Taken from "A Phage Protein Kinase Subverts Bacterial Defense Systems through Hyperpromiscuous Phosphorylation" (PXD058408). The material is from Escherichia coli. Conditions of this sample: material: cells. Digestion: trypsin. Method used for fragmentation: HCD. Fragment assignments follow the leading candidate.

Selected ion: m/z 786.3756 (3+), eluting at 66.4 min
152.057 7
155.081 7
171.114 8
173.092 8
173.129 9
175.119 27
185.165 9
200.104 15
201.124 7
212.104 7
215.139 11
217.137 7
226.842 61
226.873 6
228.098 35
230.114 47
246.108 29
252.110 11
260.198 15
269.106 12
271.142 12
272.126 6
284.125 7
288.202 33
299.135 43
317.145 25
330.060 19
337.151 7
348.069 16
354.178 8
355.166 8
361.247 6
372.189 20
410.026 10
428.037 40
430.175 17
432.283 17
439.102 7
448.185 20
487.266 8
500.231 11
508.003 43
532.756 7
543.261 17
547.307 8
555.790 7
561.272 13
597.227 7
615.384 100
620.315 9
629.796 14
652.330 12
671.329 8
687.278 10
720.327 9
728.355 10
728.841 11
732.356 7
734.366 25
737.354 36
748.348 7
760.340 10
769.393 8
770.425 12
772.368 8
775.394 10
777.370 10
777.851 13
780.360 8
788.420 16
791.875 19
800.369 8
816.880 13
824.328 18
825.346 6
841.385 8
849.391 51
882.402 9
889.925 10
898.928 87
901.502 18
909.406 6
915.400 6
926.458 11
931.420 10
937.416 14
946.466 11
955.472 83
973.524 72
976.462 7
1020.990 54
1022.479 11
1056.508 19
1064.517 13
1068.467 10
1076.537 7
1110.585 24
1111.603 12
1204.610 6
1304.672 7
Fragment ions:
260.198  y2 +IK
361.247  y3 +T
432.283  y4 +A
547.307  y5 +D
973.524  y9
487.266  y9(2+)
1110.585  y10 +H
555.790  y10(2+)
1304.672  y12 +GH
734.366  y13(2+) +Y
791.875  y14(2+) +D
849.391  y15(2+) +D
898.928  y16(2+) +V
955.472  y17(2+) +L
1020.990  y18(2+) +M
1056.508  y19(2+) +A
246.108  b3 +SGT
317.145  b4 +A
448.185  b5 +M
561.272  b6 +L
889.925  y16-H2O(2+)
946.466  y17-H2O(2+)
228.098  b3-H2O
299.135  b4-H2O
430.175  b5-H2O
543.261  b6-H2O
780.360  parent-H2O(3+)
155.081  TA-H2O internal
173.092  TA internal
212.104  GTA-H2O internal
215.139  TI internal
230.114  GTA internal
Best candidate: SGTAMLVDDYGHHPTEVDATIK
Assignment confidence: very high, 99%
Formula: C101H157N27O36S; Monoisotopic mass: 2356.1005 Da; Backbone bonds with an ion: 14 of 21; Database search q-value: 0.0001; Species: Escherichia coli; Neutral mass: 2356.105 Da